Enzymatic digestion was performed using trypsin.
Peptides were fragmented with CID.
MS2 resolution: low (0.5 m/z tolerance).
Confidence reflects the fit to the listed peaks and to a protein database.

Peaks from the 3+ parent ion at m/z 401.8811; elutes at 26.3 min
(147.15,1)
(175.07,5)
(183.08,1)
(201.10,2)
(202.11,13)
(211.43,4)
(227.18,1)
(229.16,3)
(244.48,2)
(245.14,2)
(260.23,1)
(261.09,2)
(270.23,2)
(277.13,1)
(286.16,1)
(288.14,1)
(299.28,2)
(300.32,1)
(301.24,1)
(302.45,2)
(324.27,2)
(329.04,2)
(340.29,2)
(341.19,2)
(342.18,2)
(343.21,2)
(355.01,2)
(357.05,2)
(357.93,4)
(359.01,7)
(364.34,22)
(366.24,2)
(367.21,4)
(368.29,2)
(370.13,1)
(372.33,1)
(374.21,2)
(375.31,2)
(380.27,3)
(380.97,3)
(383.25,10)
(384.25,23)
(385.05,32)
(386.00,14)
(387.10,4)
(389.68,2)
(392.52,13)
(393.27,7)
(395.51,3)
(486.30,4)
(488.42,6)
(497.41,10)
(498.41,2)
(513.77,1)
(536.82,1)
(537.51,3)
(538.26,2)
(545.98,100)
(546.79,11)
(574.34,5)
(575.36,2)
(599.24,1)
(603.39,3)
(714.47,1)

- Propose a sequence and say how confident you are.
  - IPEVVEDM(ox)KK, probability 0.98

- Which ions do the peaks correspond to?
  545.98 [y9^2]; 364.34 [y9^3]; 383.25 [y6^2]; 497.41 [y8^2]; 340.29 [b3]; 538.26 [b5]

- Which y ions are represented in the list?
  y6, y8 and y9.

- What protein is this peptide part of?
  L-fucose isomerase (SAMN02745229_03250, A0A1M6BYV3, Butyrivibrio fibrisolvens), residues 218 to 227.

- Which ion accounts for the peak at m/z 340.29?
  What appears at m/z 340.29 is b3, namely the first 3 residues (IPE), charge 1+.

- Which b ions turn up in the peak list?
  b3 and b5.